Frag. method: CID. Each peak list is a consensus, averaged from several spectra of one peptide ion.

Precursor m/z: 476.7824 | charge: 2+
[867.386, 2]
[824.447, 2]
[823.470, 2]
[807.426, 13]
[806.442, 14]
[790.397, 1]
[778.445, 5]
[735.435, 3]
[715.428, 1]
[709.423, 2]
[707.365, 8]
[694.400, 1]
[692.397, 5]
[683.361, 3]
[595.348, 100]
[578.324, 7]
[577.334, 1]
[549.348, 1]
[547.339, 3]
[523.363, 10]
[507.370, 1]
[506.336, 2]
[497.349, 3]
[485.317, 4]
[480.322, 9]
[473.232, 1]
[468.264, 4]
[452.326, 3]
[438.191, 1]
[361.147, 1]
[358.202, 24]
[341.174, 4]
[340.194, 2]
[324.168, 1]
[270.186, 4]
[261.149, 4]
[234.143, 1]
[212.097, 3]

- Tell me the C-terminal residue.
  Lysine, i.e. K.

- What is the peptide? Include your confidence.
  RLPLDPNK (confident)

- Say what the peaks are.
  212.097 internal PN; 261.149 y2; 270.186 b2; 340.194 y3-H2O; 341.174 y3-NH3; 358.202 y3; 452.326 a4; 468.264 precursor-NH3²⁺; 473.232 y4; 480.322 b4; 577.334 b5-H2O; 578.324 b5-NH3; 595.348 b5; 683.361 y6; 692.397 b6; 778.445 y7-H2O; 806.442 b7